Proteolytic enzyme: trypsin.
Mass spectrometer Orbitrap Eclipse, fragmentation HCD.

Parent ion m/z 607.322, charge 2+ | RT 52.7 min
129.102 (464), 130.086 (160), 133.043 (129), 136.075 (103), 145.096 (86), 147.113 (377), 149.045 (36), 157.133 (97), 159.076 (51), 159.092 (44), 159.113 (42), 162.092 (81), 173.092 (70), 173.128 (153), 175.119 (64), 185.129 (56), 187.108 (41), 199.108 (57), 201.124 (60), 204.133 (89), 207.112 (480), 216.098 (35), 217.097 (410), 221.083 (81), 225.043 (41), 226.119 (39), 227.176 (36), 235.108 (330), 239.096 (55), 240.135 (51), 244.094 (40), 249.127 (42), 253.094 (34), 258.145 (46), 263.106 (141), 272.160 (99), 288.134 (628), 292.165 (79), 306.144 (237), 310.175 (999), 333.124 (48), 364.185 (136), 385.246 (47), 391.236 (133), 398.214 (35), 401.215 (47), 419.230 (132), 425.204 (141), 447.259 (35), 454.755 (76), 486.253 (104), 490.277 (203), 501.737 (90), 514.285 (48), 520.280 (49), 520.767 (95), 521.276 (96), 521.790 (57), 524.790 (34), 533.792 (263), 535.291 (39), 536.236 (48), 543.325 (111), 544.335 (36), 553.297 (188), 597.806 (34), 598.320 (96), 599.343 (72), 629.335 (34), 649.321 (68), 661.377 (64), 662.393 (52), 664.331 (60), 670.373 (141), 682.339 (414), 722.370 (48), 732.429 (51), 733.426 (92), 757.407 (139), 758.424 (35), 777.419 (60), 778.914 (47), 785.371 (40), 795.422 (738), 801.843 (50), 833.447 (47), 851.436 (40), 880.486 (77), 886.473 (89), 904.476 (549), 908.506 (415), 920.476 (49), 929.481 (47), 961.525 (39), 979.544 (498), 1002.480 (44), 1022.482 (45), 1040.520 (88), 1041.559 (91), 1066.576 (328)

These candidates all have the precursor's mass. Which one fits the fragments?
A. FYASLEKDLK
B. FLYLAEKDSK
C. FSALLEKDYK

FSALLEKDYK, option C.

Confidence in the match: very strong, 99%
Explained peaks: 147.113 [y1], 310.175 [y2], 425.204 [y3], 553.297 [y4], 682.339 [y5], 795.422 [y6], 398.214 [y6^2], 908.506 [y7], 454.755 [y7^2], 979.544 [y8], 490.277 [y8^2], 1066.576 [y9], 533.792 [y9^2], 235.108 [b2], 306.144 [b3], 419.230 [b4], 904.476 [b8], 129.102 [y1-H2O], 130.086 [y1-NH3], 292.165 [y2-H2O], 535.291 [y4-H2O], 664.331 [y5-H2O], 777.419 [y6-H2O], 961.525 [y8-H2O], 524.790 [y9-H2O^2], 217.097 [b2-H2O], 288.134 [b3-H2O], 401.215 [b4-H2O], 886.473 [b8-H2O], 207.112 [a2], 391.236 [a4], 598.320 [p-H2O^2], 157.133 [int(AL-CO)], 159.076 [int(SA)], 185.129 [int(AL)], 227.176 [int(LL)], 240.135 [int(EK-H2O)], 258.145 [int(EK)], 272.160 [int(SAL)], 385.246 [int(SALL)], 486.253 [int(LEKD)], 536.236 [int(EKDY)], 136.075 [immonium Y]